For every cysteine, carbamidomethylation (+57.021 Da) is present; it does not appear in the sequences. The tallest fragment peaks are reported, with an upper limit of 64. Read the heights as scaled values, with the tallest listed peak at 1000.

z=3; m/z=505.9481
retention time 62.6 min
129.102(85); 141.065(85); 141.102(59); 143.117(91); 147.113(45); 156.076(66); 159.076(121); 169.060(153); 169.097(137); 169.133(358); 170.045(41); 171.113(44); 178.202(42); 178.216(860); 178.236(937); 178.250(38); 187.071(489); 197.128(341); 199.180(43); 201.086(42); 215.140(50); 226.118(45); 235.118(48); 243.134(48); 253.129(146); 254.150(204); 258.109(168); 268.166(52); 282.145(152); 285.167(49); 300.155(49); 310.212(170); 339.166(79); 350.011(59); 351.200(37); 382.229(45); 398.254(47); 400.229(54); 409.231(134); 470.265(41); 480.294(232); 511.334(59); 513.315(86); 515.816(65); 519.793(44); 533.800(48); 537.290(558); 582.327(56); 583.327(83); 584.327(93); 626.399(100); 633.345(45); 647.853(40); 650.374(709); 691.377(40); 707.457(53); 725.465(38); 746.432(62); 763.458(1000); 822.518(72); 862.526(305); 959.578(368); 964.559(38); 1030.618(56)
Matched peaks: int(AP-CO) = 141.102, int(GI-CO) = 143.117, y1 = 156.076, a2 = 159.076, b2-H2O = 169.060, int(AP) = 169.097, int(PV-CO) = 169.133, int(GI) = 171.113, b2 = 187.071, int(PV) = 197.128, int(EA) = 201.086, y2-H2O = 235.118, y2 = 253.129, int(GEA) = 258.109, int(APV) = 268.166, b3-H2O = 282.145, int(QR) = 285.167, b3 = 300.155, int(PVL) = 310.212, b4-H2O = 339.166, y6++ = 382.229, int(IQR) = 398.254, y3 = 409.231, y8++ = 480.294, int(LIQR) = 511.334, y9++ = 515.816, y4 = 537.290, y5-NH3 = 633.345, y5 = 650.374, int(PVLIQR) = 707.457, y6-NH3 = 746.432, y6 = 763.458, y7 = 862.526, y8 = 959.578, y9 = 1030.618
Likeliest peptide: EGIGEAPVLIQRPH
Conf.: high, 99%
Not ruled out: none
Molecular formula: C67H110N20O20 | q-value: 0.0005 | Residues whose order the peaks leave open: E1-G2, G4-E5

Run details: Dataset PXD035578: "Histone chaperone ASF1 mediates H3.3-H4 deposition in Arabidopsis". Material from Arabidopsis thaliana was analysed. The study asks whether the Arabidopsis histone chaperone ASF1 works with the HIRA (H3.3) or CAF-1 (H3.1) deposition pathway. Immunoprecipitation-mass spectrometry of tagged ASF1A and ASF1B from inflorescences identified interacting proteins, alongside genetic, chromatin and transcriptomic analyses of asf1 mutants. Experimental condition: strain: Col-0; method: IP-MS, 140 min gradient, Orbitrap. The peptides result from digestion with trypsin. Fragmented by HCD.